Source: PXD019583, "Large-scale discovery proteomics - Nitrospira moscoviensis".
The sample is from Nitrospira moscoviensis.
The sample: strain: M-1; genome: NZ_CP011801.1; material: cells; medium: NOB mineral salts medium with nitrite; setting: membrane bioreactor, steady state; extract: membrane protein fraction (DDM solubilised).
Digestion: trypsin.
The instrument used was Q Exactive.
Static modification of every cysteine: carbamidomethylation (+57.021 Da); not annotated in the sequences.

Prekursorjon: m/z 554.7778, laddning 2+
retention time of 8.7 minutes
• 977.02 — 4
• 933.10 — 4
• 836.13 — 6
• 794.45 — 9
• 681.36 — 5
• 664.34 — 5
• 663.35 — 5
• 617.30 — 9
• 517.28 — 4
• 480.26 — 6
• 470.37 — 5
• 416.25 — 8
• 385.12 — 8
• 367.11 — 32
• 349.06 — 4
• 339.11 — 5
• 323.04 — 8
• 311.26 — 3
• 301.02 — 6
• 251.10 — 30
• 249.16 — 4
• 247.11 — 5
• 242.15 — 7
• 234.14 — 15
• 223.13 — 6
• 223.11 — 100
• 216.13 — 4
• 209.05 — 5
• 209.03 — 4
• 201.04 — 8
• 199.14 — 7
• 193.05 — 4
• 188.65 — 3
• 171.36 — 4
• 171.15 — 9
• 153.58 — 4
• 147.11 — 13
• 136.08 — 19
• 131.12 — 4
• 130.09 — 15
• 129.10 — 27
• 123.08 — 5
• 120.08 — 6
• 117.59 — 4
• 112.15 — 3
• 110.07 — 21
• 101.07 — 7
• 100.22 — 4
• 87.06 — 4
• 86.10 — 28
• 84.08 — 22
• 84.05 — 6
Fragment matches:
| m/z | ion |
|---|---|
| 223.11 | a2 |
| 251.10 | b2 |
| 86.10 | imm(L/I) |
| 129.10 | y1-18 |
| 84.08 | imm(K-17) |
| 110.07 | imm(H) |
| 136.08 | imm(Y) |
| 130.09 | y1-17 |
| 234.14 | y2 |
| 147.11 | y1 |
| 794.45 | y7-64 |
| 617.30 | y5 |
| 416.25 | y4-64 |
| 101.07 | imm(Q) |
| 242.15 | int. LQ |
| 84.05 | imm(Q-17) |
| 480.26 | y4 |
| 247.11 | int. M[Oxidation]V |
| 216.13 | y2-18 |
Leading candidate: SYLQHM[Oxidation]VSK [0.99]
PTMs: oxidation on M6
Chemical formula: C48H77N13O15S
Calculated monoisotopic mass: 1107.5383 Da
Error: +2.5 ppm
Protein match: Probable inorganic carbon transporter subunit DabA (dabA, A0A0K2GK39)
Location: 553-561
Observed mass: 1107.541 Da
Order not shown by the fragments: S1-Y2, L3-Q4, M6-V7